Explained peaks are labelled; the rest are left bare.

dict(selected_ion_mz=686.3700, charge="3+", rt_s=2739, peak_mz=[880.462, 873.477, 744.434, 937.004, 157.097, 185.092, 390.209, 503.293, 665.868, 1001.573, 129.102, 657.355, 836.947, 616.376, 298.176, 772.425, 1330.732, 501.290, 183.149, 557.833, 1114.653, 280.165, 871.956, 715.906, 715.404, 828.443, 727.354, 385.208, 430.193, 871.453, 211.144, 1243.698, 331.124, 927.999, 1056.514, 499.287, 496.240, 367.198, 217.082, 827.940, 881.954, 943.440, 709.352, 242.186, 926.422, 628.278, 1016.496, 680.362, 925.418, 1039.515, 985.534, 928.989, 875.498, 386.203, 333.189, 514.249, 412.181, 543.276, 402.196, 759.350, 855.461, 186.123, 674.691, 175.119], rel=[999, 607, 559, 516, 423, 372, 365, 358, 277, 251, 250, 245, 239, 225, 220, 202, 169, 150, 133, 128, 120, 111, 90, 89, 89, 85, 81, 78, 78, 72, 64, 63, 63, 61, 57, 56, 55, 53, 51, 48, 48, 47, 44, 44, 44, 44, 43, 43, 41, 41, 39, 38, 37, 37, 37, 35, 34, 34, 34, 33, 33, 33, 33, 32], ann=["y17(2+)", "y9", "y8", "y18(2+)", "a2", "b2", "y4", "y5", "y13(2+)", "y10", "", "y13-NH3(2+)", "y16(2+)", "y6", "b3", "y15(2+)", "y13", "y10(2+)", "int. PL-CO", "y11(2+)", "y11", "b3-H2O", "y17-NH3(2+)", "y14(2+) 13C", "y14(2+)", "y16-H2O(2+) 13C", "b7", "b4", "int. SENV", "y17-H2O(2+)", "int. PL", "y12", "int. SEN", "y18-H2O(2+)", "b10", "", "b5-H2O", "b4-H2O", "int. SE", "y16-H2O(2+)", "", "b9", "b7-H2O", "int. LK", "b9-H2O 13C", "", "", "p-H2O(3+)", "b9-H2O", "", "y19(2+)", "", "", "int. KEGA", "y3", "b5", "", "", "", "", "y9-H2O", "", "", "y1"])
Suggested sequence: SPLSENVSELKEGAILGTGR
ID confidence: 0.99
Formula: C87H149N25O32
Error: +3.9 ppm
Share of listed intensity explained: 92%
Observed mass: 2056.088 Da
Order taken from the database: G13-A14, T18-G19

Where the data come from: Biological source: Homo sapiens. Fragmentation used: HCD.